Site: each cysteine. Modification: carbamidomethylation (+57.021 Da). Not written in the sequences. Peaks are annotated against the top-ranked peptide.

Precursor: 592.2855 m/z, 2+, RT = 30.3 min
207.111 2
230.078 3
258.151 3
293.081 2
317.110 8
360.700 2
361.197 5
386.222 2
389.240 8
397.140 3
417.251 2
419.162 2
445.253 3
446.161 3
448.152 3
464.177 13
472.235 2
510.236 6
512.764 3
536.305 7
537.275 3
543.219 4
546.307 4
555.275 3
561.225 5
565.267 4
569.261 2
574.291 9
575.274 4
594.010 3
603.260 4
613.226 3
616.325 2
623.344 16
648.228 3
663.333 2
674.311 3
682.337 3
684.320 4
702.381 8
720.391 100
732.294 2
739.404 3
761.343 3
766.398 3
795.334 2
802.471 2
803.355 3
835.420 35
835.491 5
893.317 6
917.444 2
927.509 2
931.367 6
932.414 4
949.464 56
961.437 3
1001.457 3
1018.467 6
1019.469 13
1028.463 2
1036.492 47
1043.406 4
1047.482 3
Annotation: y3 at 389.24, y4 at 536.31, y5 at 623.34, y6 at 720.39, y6²⁺ at 360.70, y7 at 835.42, y8 at 949.46, y9 at 1036.49, b4 at 464.18, b5 at 561.23, b7 at 795.33, y6-H2O at 702.38, y9-NH3 at 1019.47, y9-NH3²⁺ at 510.24, b4-H2O at 446.16, b5-H2O at 543.22, a2 at 207.11, int. ND at 230.08, int. SND at 317.11, int. PSFLE at 574.29
Best hit: FSNDPSFLEK - 99%
Molecular formula: C54H78N12O18
Mass error: +0.6 ppm
Intensity explained: 72%
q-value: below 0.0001
Protein match: Anthranilate phosphoribosyltransferase (trpD, A5FA70)
Location: 130-139
Protein's organism: Flavobacterium johnsoniae

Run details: Sample origin: Flavobacterium johnsoniae. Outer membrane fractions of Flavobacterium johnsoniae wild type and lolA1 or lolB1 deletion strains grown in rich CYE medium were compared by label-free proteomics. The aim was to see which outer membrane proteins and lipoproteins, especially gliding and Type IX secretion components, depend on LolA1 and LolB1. Protease used: trypsin. Mass spectrometer: timsTOF Pro.